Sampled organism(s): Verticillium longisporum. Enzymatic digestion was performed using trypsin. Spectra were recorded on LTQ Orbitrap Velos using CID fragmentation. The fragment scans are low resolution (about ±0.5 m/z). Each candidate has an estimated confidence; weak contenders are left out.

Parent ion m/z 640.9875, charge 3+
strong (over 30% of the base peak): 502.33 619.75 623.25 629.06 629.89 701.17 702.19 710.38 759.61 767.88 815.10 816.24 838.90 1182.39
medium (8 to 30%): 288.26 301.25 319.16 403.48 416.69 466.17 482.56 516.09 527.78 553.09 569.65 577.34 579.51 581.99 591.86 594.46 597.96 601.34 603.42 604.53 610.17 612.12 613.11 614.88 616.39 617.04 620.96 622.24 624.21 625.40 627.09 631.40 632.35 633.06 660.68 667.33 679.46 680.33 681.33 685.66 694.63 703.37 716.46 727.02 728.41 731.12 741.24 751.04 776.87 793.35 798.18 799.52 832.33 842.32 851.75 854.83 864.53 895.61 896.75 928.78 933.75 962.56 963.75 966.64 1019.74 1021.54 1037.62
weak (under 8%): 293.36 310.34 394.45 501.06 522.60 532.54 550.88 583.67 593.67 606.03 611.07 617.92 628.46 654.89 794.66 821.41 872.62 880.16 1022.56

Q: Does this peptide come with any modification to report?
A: Yes, this peptide carries carbamidomethylation on C8.

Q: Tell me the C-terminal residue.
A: R, that is, arginine.

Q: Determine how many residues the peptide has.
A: Residue count: 18.

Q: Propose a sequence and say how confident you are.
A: ILAAFEAC[+57.0215]NDGGTVVLDR
How sure: secure, 99%
Could also be: none

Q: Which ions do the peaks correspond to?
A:
y4: 502.33
b11 2+: 581.99
y5: 601.34
y11 2+: 603.42
b14 2+: 710.38
b7: 716.46
y7: 759.61
y14 2+: 776.87
y8 or b16 2+: 816.24

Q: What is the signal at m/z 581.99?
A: What appears at m/z 581.99 is b11 2+, namely the first 11 residues (ILAAFEACNDG), charge 2+.

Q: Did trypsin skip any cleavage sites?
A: Count: 0.

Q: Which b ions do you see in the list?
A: b7, b11 and b14.